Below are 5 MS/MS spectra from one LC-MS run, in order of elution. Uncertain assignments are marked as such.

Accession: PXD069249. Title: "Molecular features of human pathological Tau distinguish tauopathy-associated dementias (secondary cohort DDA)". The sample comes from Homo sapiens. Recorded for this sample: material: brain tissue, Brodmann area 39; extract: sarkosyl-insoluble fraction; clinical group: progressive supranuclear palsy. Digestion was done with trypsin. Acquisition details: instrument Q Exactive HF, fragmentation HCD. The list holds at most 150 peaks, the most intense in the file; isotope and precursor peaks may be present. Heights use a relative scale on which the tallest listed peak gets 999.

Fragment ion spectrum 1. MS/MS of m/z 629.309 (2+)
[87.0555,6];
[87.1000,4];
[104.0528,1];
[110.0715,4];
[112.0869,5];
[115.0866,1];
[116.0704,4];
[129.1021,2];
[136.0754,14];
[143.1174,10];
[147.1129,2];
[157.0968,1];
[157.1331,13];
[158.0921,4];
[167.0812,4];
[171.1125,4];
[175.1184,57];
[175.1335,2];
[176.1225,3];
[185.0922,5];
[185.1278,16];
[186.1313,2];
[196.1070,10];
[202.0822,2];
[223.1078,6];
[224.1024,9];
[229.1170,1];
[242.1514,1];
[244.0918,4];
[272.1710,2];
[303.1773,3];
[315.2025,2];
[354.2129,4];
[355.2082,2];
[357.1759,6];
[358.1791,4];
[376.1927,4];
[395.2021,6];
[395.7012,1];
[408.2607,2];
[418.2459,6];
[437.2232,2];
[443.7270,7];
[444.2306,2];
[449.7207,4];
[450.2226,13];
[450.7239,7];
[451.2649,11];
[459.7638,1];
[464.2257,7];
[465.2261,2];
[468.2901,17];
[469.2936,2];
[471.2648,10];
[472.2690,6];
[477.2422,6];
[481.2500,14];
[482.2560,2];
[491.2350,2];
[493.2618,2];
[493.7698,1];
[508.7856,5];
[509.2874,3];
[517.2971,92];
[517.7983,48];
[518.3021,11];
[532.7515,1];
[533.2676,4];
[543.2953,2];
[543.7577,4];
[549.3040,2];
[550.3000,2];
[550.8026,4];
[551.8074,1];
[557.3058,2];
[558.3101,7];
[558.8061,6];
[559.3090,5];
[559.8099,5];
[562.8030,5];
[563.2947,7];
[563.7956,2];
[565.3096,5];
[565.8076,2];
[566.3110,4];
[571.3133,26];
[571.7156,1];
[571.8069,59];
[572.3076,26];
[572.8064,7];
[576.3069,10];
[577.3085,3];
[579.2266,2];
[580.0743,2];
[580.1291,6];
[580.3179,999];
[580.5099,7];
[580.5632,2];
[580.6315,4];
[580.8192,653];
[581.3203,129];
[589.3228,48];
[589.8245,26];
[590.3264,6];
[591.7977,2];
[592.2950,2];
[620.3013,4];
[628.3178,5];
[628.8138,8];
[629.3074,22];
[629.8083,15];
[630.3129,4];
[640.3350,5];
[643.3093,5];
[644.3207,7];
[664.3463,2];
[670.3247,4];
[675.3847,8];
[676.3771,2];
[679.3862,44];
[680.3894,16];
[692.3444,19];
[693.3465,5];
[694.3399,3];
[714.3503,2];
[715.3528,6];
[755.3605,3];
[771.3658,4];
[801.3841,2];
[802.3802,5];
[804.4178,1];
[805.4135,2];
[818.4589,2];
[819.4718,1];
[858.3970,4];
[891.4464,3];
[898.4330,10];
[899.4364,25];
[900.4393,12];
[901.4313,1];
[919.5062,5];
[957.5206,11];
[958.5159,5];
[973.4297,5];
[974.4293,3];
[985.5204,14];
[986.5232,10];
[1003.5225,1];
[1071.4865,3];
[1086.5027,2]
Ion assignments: nothing assigned
Match: unassigned

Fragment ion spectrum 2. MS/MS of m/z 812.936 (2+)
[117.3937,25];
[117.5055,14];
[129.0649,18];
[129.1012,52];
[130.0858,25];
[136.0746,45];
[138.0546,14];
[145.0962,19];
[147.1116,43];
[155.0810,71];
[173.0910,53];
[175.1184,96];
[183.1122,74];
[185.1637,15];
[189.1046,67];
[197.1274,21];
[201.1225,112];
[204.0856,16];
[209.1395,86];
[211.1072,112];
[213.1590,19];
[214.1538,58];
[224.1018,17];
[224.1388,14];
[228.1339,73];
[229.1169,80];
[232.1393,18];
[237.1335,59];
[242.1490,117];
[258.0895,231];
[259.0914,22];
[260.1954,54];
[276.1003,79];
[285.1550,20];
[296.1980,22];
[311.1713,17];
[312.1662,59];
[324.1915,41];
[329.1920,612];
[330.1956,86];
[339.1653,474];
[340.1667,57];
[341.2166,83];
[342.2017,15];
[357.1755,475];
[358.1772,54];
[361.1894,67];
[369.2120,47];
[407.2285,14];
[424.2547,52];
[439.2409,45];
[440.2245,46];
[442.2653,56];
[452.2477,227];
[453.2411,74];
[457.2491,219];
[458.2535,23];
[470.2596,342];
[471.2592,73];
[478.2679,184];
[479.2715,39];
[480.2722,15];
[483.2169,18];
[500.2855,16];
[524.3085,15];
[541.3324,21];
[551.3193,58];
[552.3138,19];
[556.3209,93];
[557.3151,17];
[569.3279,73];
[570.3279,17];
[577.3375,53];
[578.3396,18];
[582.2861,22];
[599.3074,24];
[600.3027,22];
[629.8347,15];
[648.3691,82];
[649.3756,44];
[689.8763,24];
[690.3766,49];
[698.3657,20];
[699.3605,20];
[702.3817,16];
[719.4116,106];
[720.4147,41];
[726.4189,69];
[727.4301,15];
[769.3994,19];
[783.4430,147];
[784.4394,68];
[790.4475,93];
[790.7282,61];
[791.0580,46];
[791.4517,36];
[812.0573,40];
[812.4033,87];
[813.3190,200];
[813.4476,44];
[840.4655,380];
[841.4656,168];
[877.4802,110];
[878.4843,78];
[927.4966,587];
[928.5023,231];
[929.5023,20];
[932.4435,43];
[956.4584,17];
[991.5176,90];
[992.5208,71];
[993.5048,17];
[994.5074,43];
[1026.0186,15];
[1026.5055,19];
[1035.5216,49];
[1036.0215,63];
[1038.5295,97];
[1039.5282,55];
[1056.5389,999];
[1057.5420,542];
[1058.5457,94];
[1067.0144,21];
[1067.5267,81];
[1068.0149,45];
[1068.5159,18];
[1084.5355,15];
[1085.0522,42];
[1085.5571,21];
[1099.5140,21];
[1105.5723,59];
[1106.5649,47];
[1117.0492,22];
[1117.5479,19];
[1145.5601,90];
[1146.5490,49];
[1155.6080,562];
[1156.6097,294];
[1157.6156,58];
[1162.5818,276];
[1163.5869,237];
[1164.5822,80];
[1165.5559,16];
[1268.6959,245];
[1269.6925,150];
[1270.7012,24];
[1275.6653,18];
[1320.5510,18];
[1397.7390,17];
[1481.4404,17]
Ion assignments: nothing assigned
Match: no reliable match

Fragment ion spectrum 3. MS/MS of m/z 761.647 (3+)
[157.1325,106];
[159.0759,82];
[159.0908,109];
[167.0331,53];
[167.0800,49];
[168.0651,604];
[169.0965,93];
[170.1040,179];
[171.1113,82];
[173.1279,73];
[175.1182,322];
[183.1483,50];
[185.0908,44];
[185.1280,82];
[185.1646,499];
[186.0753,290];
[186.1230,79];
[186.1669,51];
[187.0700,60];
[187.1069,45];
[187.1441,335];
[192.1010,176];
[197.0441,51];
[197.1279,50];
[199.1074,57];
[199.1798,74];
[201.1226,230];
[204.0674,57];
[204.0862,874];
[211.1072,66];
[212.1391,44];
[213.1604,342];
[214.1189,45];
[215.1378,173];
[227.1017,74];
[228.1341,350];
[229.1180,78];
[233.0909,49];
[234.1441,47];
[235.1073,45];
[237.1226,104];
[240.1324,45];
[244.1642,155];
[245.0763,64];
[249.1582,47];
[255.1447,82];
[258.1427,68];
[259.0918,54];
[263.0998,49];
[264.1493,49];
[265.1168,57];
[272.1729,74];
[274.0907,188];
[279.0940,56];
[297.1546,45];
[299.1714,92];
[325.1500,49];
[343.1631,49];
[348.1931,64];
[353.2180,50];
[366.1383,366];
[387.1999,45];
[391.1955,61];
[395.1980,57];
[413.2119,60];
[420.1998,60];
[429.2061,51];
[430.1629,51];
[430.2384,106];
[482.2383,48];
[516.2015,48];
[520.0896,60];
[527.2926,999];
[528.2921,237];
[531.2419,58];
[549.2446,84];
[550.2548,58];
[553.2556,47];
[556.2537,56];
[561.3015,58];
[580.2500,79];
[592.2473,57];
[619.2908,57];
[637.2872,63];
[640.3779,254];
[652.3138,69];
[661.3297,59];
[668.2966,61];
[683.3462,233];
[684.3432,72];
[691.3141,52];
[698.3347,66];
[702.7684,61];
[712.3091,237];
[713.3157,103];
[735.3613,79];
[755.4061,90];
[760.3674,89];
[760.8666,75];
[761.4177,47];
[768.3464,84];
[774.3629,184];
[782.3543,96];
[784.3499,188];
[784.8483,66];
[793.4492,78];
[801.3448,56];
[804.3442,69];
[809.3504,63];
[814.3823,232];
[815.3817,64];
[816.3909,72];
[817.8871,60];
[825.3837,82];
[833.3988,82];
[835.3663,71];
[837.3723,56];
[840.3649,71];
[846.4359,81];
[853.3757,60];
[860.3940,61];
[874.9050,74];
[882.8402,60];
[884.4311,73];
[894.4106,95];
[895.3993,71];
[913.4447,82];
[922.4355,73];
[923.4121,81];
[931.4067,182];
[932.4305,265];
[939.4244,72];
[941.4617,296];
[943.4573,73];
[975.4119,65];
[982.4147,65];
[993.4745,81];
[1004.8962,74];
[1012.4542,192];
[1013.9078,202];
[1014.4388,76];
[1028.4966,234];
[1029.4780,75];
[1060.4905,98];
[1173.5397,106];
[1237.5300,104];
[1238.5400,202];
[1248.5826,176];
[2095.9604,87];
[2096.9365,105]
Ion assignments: nothing assigned
Match: none found

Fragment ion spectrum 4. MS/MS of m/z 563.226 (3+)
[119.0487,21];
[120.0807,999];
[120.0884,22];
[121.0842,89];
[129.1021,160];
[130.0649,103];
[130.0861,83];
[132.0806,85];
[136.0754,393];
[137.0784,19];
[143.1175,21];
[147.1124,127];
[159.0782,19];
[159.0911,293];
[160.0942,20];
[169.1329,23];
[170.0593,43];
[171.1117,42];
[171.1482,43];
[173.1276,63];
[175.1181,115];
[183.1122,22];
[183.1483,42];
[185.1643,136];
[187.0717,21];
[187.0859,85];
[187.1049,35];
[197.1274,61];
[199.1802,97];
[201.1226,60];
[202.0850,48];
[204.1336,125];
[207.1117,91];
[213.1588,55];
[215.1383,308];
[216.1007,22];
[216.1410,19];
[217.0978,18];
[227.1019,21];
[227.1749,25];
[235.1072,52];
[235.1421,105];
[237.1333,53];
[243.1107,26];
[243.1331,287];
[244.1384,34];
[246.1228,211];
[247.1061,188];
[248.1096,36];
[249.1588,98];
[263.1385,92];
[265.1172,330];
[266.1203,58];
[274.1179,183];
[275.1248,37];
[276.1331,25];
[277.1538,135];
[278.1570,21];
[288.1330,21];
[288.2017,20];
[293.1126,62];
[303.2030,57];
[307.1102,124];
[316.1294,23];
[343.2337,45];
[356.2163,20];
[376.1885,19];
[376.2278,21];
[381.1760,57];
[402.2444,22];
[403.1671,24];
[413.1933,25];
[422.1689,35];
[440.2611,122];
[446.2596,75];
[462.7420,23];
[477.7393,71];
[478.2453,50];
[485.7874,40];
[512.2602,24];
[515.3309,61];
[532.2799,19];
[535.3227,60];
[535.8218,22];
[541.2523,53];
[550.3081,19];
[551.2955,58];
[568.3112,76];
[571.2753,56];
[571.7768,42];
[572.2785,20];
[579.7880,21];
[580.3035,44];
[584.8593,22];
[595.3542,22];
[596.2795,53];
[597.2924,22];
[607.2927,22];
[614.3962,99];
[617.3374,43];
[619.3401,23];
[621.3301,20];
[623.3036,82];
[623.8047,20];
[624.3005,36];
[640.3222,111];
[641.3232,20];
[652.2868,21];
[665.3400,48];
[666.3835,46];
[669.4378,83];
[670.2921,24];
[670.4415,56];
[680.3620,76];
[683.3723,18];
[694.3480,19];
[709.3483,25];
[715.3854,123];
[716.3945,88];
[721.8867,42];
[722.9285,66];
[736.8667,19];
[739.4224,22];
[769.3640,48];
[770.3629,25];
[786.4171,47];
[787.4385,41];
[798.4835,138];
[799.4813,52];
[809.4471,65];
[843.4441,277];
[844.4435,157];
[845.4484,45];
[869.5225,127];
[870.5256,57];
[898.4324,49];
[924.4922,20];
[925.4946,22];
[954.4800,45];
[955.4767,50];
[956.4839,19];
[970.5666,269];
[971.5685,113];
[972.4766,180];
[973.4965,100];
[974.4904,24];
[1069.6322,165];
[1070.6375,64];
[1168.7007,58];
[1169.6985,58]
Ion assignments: nothing assigned
Match: unknown

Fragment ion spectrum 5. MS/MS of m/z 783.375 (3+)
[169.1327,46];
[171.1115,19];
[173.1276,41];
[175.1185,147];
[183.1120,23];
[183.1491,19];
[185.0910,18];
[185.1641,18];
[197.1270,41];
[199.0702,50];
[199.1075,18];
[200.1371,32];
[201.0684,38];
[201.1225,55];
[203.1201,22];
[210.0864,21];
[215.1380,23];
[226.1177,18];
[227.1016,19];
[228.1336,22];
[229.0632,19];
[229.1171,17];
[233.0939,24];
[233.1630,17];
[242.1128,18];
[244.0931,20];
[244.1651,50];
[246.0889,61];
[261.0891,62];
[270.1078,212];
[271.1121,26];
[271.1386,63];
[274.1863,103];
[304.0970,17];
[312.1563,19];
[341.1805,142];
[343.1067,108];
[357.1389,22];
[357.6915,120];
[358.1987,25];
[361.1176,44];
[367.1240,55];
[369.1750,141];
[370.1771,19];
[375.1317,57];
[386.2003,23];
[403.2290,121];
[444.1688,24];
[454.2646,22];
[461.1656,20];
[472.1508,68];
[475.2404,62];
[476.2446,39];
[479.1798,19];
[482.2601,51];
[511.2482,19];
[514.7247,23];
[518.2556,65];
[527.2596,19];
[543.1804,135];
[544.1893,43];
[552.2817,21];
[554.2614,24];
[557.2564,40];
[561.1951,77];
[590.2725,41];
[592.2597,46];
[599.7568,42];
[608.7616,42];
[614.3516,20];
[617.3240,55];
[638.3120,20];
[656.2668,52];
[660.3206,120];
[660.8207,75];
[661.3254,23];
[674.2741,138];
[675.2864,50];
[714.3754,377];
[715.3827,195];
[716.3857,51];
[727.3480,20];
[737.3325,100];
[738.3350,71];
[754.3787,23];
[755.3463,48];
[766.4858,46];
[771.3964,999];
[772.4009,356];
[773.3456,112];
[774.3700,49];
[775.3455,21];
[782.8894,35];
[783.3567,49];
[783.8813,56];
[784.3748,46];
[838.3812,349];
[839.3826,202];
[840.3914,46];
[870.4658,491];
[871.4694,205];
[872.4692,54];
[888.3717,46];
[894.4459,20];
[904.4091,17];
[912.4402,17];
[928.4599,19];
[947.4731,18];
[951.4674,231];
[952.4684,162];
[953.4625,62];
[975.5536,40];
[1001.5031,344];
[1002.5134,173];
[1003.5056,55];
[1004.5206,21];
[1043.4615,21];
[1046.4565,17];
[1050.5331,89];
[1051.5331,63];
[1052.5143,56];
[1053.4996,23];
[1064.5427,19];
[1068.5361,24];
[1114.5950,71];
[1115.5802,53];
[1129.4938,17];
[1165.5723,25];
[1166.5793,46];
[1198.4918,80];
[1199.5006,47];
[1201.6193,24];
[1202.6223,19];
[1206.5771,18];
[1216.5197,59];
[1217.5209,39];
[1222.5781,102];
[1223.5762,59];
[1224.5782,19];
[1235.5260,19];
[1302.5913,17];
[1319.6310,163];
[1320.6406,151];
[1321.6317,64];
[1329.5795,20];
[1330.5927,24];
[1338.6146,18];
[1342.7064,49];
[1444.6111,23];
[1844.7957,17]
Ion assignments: nothing assigned
Match: no peptide assigned